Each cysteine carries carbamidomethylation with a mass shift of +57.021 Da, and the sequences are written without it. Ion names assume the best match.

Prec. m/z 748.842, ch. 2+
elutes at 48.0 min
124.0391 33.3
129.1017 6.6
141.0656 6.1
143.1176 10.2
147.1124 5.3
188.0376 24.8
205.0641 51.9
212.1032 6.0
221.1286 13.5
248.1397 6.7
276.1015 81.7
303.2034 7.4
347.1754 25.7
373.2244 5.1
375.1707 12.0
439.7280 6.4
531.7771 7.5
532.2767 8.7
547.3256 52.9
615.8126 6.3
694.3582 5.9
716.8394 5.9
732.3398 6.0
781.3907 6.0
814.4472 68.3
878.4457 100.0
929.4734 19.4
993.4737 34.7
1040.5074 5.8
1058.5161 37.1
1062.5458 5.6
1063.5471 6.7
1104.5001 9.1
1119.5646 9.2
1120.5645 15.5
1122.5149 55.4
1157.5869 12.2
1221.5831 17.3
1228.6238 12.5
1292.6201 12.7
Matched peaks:
147.11,y1
303.20,y3
547.33,y5
694.36,y6
781.39,y7
878.45,y8
439.73,y8²⁺
993.47,y9
1122.51,y10
1221.58,y11
1292.62,y12
205.06,b2
276.10,b3
375.17,b4
129.10,y1-H2O
814.45,y8-CH4SO
929.47,y9-CH4SO
1058.52,y10-CH4SO
1104.50,y10-H2O
1157.59,y11-CH4SO
1228.62,y12-CH4SO
141.07,b2-CH4SO
212.10,b3-CH4SO
347.18,a4
716.84,parent-CH4SO²⁺
Call: GM[Oxidation]AVEDPSM[Oxidation]PFGVK
Estimated confidence: 0.99
Mods: oxidation on M2 and oxidation on M9
Calculated monoisotopic mass: 1495.6687 Da
Matched intensity: 80%
Bonds covered: 10 of 13
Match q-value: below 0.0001
Source protein: Lipoxygenase (KIW84_071989, A0A9D4VJQ2)
Residues: 682-695
Order not shown by the fragments: G1-M2, P10-F11, G12-V13

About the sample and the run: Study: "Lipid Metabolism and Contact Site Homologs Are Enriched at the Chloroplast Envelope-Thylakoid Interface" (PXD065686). Sample species: Lathyrus oleraceus. The study asks how lipids move from the chloroplast envelope to the thylakoid membrane, testing for direct membrane contacts. Pea chloroplast membranes were split into inner envelope and thylakoid fractions and then separated on continuous sucrose gradients. Serial gradient fractions were profiled by proteomics to find proteins enriched in an intermediate-density membrane population. The sample was digested using trypsin. For these measurements the instrument was Orbitrap Eclipse.